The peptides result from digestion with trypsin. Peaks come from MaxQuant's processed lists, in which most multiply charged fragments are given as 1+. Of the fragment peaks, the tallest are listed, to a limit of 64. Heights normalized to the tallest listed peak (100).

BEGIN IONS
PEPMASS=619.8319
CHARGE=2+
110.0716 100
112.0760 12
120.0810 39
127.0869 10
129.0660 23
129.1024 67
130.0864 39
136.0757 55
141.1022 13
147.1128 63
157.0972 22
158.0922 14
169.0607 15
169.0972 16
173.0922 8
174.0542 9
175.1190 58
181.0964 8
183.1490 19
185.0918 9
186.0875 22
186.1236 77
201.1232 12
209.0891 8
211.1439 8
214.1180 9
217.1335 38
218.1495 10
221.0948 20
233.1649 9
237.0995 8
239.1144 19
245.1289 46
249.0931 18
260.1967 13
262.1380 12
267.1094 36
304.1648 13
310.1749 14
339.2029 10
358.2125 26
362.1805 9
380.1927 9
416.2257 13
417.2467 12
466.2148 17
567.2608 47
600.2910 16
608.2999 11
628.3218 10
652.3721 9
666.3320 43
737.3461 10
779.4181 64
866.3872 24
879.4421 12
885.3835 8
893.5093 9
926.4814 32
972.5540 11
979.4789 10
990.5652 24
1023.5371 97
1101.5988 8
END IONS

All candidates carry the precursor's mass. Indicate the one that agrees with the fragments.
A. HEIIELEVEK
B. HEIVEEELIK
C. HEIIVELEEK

B, that is, HEIVEEELIK. Matched b and y fragment ions: 5 for A, 10 for B and 5 for C.

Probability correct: 90%
Matched peaks: 110.0716: H immonium | 129.1024: y1-H2O | 147.1128: y1 | 130.0864: y1-NH3 | 267.1094: b2 | 866.3872: b7 | 239.1144: a2 | 260.1967: y2 | 972.5540: y8 | 608.2999: b5 | 979.4789: b8 | 737.3461: b6 | 380.1927: b3 | 362.1805: b3-H2O | 1101.5988: y9